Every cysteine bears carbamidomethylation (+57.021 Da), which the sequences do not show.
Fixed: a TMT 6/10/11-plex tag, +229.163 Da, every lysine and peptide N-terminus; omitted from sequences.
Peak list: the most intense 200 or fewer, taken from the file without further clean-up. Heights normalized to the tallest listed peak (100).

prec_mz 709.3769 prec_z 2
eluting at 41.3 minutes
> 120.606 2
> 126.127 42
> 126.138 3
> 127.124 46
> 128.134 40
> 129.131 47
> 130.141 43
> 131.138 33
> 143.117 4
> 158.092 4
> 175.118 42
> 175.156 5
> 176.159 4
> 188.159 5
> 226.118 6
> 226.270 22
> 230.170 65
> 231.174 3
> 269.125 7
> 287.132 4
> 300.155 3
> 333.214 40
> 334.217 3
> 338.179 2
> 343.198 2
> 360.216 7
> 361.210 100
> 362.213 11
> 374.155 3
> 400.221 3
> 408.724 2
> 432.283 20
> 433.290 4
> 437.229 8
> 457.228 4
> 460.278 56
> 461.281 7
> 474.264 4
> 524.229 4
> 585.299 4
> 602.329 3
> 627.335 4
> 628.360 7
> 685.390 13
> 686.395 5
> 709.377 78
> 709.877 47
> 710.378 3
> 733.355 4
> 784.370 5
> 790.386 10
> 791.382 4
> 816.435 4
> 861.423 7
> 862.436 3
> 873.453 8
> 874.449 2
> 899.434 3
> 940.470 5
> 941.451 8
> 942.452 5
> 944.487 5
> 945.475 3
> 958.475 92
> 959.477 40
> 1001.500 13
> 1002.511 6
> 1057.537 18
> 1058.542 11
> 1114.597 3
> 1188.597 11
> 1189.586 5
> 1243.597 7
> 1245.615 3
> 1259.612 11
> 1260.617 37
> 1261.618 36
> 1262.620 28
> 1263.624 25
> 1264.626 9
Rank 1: MVPAGMGAGLER (high)
Mods: only the fixed ones
Elemental formula: C57[13C]4H105N16[15N]O17S2
Calculated mass: 1416.7420 Da
Mass error: -2.0 ppm
Intensity explained: 79%
Annotated peaks: 361.210 [b1] | 958.475 [y10] | 709.377 [prec^2] | 230.170 [cleaved tag] | 460.278 [b2] | 129.131 [reporter ion] | 709.877 [prec^2 iso1] | 127.124 [reporter ion] | 130.141 [reporter ion] | 126.127 [reporter ion] | 175.118 [y1] | 333.214 [a1] | 128.134 [reporter ion] | 959.477 [y10 iso1] | 131.138 [reporter ion] | 432.283 [a2] | 1057.537 [y11] | 685.390 [b5] | 1001.500 [b9] | 1058.542 [y11 iso1] | 362.213 [b1 iso1] | 790.386 [y8] | 941.451 [y10-NH3] | 873.453 [b7] | 628.360 [b4] | 461.281 [b2 iso1] | 861.423 [y9] | 1002.511 [b9 iso1] | 226.118 [PAG internal] | 942.452 [y10-NH3 iso1] | 686.395 [b5 iso1] | 940.470 [y10-H2O] | 944.487 [b8] | 585.299 [y6-NH3] | 158.092 [y1-NH3] | 733.355 [y7] | 816.435 [b6] | 287.132 [y2-NH3] | 474.264 [y4] | 433.290 [a2 iso1] | 400.221 [y3-NH3] | 231.174 [cleaved tag iso1] | 602.329 [y6] | 1114.597 [b10] | 710.378 [prec^2 iso2] | 300.155 [GLE internal] | 334.217 [a1 iso1] | 874.449 [b7 iso1]

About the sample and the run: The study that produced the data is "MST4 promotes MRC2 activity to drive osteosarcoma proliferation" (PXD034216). This sample is of Homo sapiens origin. Sample conditions: strain: SaOS-2; material: osteosarcoma cells; tmt mix: MST4 overexpression and empty vector control, three replicates each. Proteins were proteolysed with trypsin. The spectra come from Orbitrap Fusion, and fragmentation was by HCD.